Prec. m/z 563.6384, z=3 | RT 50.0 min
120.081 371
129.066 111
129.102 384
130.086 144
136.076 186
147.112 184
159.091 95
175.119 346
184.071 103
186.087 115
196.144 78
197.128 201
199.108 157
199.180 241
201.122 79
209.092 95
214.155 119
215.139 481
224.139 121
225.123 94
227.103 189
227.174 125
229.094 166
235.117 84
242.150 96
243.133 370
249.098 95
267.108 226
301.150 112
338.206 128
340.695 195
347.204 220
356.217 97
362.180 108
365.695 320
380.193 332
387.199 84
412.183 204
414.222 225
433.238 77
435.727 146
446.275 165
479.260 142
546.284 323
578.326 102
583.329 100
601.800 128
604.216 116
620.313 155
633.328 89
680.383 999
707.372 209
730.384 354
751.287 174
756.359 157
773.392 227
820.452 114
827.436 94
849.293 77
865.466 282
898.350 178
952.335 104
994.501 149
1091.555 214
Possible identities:
  Q(+0.98)LLIEPEGQPHVATR (medium)
  QLLIEPEGQPHVATR at M+1 (very low)
Either deamidation, or the instrument picked a heavier isotope.
Neutral mass: 1687.893 Da
Ions assigned, assuming the first: 680.38 = y6; 215.14 = a2; 243.13 = b2; 175.12 = y1; 546.28 = y10^2+; 865.47 = y8; 347.20 = y3; 1091.56 = y10; 707.37 = b13^2+; 412.18 = int PEGQ; 340.70 = y6^2+; 446.28 = y4; 994.50 = y9; 601.80 = y11-18^2+; 338.21 = b3-18; 583.33 = y5; 356.22 = b3; 225.12 = b2-18; 433.24 = y8^2+

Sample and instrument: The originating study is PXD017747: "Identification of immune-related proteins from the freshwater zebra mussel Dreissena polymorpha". The analysed material came from Dreissena polymorpha. Cleaved with trypsin. Mass spectrometer: Q Exactive HF.